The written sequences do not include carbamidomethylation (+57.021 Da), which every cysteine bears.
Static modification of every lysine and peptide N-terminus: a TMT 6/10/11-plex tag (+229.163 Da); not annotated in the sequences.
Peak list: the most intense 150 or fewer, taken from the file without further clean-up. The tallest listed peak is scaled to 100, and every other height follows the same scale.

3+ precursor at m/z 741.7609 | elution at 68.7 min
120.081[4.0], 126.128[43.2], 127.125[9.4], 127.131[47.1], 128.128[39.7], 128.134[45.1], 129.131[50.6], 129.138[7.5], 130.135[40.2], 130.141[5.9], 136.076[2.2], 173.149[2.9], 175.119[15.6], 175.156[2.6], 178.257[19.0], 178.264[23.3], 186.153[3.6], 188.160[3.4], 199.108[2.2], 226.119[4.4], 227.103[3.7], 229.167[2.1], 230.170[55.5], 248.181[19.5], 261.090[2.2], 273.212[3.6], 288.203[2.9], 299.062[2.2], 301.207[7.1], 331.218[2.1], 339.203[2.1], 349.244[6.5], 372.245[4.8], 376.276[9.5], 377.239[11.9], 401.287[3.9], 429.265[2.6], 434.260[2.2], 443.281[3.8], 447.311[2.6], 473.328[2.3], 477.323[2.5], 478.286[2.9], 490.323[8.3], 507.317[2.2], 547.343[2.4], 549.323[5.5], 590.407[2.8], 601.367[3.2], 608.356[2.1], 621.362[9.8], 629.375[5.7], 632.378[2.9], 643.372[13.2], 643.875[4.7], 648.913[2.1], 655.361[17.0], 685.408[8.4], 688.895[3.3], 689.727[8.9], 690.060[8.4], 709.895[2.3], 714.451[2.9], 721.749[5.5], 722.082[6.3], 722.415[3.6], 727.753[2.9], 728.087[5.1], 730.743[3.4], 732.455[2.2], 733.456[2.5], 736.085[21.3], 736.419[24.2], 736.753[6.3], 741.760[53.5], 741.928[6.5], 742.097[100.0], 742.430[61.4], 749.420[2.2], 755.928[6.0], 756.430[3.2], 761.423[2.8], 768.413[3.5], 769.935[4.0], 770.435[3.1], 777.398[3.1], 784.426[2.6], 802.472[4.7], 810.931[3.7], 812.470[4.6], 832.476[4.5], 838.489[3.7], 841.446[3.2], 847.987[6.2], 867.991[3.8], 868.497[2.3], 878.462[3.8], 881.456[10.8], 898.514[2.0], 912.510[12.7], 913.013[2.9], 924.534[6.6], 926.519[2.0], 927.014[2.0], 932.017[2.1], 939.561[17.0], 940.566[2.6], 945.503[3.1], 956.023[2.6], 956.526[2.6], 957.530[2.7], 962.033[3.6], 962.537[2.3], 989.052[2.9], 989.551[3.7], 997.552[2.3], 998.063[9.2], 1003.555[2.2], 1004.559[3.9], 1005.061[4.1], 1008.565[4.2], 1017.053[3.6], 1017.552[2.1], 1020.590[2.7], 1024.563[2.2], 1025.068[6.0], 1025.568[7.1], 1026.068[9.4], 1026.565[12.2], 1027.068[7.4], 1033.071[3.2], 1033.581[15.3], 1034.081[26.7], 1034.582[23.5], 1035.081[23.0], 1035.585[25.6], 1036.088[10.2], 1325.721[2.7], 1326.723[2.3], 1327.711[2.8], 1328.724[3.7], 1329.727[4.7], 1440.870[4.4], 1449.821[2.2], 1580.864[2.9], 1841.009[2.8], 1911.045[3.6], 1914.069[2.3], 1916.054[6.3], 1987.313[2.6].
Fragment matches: 120.081 (Imm-F) | 126.128 (reporter ion) | 127.125 (reporter ion) | 127.131 (reporter ion) | 128.128 (reporter ion) | 128.134 (reporter ion) | 129.131 (reporter ion) | 129.138 (reporter ion) | 130.135 (reporter ion) | 130.141 (reporter ion) | 175.119 (y1+) | 230.170 (tag ion) | 273.212 (a1+) | 301.207 (b1+) | 372.245 (b2+) | 443.281 (b3+) | 608.356 (b9++) | 685.408 (b5+) | 714.451 (y4-H2O+) | 732.455 (y4+) | 736.085 (precursor-NH3+++) | 736.419 (precursor-NH3+++ M+1) | 736.753 (precursor-NH3+++ M+2) | 741.760 (precursor+++) | 742.097 (precursor+++ M+1) | 742.430 (precursor+++ M+2) | 761.423 (y10-NH3++) | 769.935 (y10++) | 770.435 (y10++ M+1) | 810.931 (b12++) | 832.476 (b6+) | 926.519 (y13++) | 927.014 (y13++ M+1) | 962.033 (y14++) | 962.537 (y14++ M+1) | 1008.565 (y6+)
Assignment: AAALEFLNRFEEAKR (99%)
Modified residues: only the fixed ones; Chemical formula: C95[13C]8H165N25[15N]2O27; Share of listed intensity explained: 51%; Backbone bonds with an ion: 9 of 14; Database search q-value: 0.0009; Neutral mass: 2222.261 Da
Probable co-eluting peptide: FLMYGSKPQIAEIIR/3 at m/z 742.10, with 288.203 (y2+) | 401.287 (y3+) | 490.323 (b2+) | 601.367 (y5+) | 621.362 (b3+) | 784.426 (b4+) | 841.446 (b5+) | 939.561 (y8+) | 1440.870 (y11+)

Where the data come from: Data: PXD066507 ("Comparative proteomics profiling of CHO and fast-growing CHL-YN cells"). Taxon: Cricetulus griseus. RIPA lysis, DTT/iodoacetamide, SP3 cleanup, on-bead trypsin digestion, TMT10plex labelling, pooling, basic reversed-phase fractionation into 24 fractions; nanoLC C18 90 min gradient, Orbitrap Fusion Lumos, data-dependent top-15 HCD MS2. The sample: tmt channels: CHO-K1-IgG cells, CHL-YN-IgG cells, lung tissue (triplicates); fraction: 23. Proteins were proteolysed with trypsin. Spectra from Orbitrap Fusion Lumos, fragmentation method HCD.